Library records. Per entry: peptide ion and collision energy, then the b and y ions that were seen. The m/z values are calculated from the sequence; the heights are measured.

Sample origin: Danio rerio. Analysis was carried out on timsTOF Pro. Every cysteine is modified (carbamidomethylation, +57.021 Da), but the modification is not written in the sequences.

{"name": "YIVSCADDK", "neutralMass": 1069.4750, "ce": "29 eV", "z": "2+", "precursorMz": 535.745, "mz": [262.140, 277.155, 377.167, 448.204, 608.234, 623.286, 694.323, 695.266, 794.335, 907.419], "intensity": [21, 34, 17, 27, 63, 26, 20, 31, 100, 32], "annotation": ["y2", "b2", "y3", "y4", "y5", "b5", "b6", "y6", "y7", "y8"]}

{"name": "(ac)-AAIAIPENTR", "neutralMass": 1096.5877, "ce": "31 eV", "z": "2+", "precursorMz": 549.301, "mz": [276.167, 298.176, 369.213, 390.210, 519.252, 616.305, 729.389, 800.426, 913.510, 984.547], "intensity": [7, 14, 39, 12, 10, 100, 50, 32, 14, 7], "annotation": ["y2", "b3", "b4", "y3", "y4", "y5", "y6", "y7", "y8", "y9"]}

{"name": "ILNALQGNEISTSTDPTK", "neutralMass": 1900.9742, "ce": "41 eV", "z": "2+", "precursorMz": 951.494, "mz": [248.160, 341.218, 345.213, 412.255, 460.240, 525.340, 561.288, 648.320, 653.398, 710.420, 749.368, 824.462, 836.400, 949.484, 953.505, 1066.589, 1078.526, 1192.569, 1249.591, 1377.649], "intensity": [6, 24, 22, 100, 65, 31, 32, 23, 63, 13, 24, 18, 30, 38, 24, 5, 5, 6, 23, 12], "annotation": ["y2", "b3", "y3", "b4", "y4", "b5", "y5", "y6", "b6", "b7", "y7", "b8", "y8", "y9", "b9", "b10", "y10", "y11", "y12", "y13"]}

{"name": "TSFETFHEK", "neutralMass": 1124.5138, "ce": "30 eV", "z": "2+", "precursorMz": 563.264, "mz": [276.155, 336.155, 413.214, 465.198, 560.283, 566.246, 661.330, 790.373, 850.373, 937.441, 979.416, 1024.473], "intensity": [47, 41, 91, 15, 22, 7, 100, 61, 25, 57, 7, 7], "annotation": ["y2", "b3", "y3", "b4", "y4", "b5", "y5", "y6", "b7", "y7", "b8", "y8"]}

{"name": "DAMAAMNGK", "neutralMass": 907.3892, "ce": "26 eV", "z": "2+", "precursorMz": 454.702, "mz": [318.112, 318.177, 389.149, 449.218, 460.186, 520.255, 591.227, 591.292, 722.332, 793.370], "intensity": [11, 54, 9, 24, 7, 66, 2, 100, 27, 2], "annotation": ["b3", "y3", "b4", "y4", "b5", "y5", "b6", "y6", "y7", "y8"]}

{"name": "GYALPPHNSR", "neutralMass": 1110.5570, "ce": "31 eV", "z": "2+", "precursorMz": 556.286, "mz": [221.092, 262.151, 292.129, 376.194, 405.213, 502.266, 513.253, 599.319, 610.306, 707.358, 736.378, 820.442, 891.480], "intensity": [1, 4, 19, 13, 4, 4, 14, 6, 41, 100, 4, 8, 12], "annotation": ["b2", "y2", "b3", "y3", "b4", "b5", "y4", "b6", "y5", "y6", "b7", "y7", "y8"]}

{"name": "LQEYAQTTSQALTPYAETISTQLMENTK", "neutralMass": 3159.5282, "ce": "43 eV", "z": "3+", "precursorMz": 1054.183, "mz": [242.150, 362.203, 371.193, 491.246, 534.256, 605.293, 622.286, 733.352, 733.364, 735.371, 834.399, 863.422, 863.429, 913.946, 935.447, 964.477, 970.488, 1006.006, 1022.479, 1051.509, 1150.537, 1164.593, 1221.575, 1265.641, 1334.659, 1394.683, 1435.706, 1465.720, 1628.784], "intensity": [31, 82, 66, 52, 8, 8, 19, 53, 18, 24, 16, 100, 30, 44, 43, 18, 21, 7, 7, 76, 24, 28, 30, 45, 36, 7, 26, 39, 7], "annotation": ["b2", "y3", "b3", "y4", "b4", "b5", "y5", "b6", "y13(2+)", "y6", "b7", "y15(2+)", "y7", "y16(2+)", "b8", "y8", "y17(2+)", "y18(2+)", "b9", "y9", "b10", "y10", "b11", "y11", "b12", "y12", "b13", "y13", "y14"]}

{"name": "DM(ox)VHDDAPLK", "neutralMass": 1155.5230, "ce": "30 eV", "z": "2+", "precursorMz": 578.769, "mz": [263.070, 357.250, 362.138, 428.287, 499.197, 543.314, 614.224, 658.341, 729.251, 795.400, 800.288, 894.468, 897.341, 1010.425], "intensity": [57, 84, 100, 52, 49, 42, 37, 39, 55, 97, 49, 58, 29, 51], "annotation": ["b2", "y3", "b3", "y4", "b4", "y5", "b5", "y6", "b6", "y7", "b7", "y8", "b8", "b9"]}

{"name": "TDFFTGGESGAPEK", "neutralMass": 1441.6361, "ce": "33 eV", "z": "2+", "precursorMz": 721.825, "mz": [217.082, 276.155, 364.150, 373.208, 444.245, 501.267, 511.219, 588.299, 612.266, 717.341, 726.309, 774.363, 831.384, 855.352, 932.432, 999.405, 1070.443, 1079.500, 1226.569], "intensity": [23, 23, 100, 34, 16, 16, 27, 21, 20, 20, 4, 32, 60, 8, 54, 9, 4, 30, 4], "annotation": ["b2", "y2", "b3", "y3", "y4", "y5", "b4", "y6", "b5", "y7", "b7", "y8", "y9", "b8", "y10", "b10", "b11", "y11", "y12"]}

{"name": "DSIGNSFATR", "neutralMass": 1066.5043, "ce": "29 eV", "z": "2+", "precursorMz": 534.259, "mz": [203.066, 276.167, 316.150, 347.204, 373.172, 487.215, 494.272, 574.247, 581.304, 695.347, 752.369, 792.352, 865.453, 952.485], "intensity": [4, 6, 5, 11, 7, 4, 19, 5, 36, 19, 100, 4, 20, 3], "annotation": ["b2", "y2", "b3", "y3", "b4", "b5", "y4", "b6", "y5", "y6", "y7", "b8", "y8", "y9"]}